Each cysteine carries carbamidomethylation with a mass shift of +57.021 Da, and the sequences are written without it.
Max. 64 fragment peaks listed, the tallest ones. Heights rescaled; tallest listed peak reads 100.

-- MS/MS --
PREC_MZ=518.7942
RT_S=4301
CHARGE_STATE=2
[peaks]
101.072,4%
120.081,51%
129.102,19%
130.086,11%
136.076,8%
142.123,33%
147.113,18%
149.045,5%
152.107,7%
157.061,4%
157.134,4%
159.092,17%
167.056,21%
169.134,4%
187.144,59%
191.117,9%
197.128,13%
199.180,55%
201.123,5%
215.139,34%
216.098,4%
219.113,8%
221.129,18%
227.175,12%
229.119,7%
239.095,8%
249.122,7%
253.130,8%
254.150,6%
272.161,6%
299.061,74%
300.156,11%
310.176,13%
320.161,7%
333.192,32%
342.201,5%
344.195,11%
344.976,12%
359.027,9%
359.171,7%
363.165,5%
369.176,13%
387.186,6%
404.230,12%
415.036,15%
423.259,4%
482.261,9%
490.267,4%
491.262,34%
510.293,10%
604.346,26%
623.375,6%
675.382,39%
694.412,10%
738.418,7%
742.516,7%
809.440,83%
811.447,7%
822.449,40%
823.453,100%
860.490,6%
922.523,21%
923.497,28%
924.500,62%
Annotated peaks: 120.08 -> imm. F, 129.10 -> y1-H2O, 130.09 -> y1-NH3, 147.11 -> y1, 159.09 -> imm. W, 187.14 -> a2, 197.13 -> b2-H2O, 215.14 -> b2, 254.15 -> internal AIS-H2O, 272.16 -> internal AIS, 320.16 -> internal TFA, 333.19 -> y2, 344.20 -> b3-H2O, 404.23 -> y3, 491.26 -> y4, 604.35 -> y5, 675.38 -> y6, 822.45 -> y7, 923.50 -> y8
Leading candidate: ITFAISAWK, firm, 99%
Bonds covered: 8 of 8; Neutral mass: 1035.574 Da; Order not shown by the fragments: none

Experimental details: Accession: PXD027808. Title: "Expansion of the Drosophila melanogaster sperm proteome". Source species: Drosophila melanogaster. Sample conditions: strain: w1118; material: sperm from seminal vesicles; time: 7 days old; medium: cornmeal medium. Peptides were produced with trypsin as the protease. Data acquired on Q Exactive.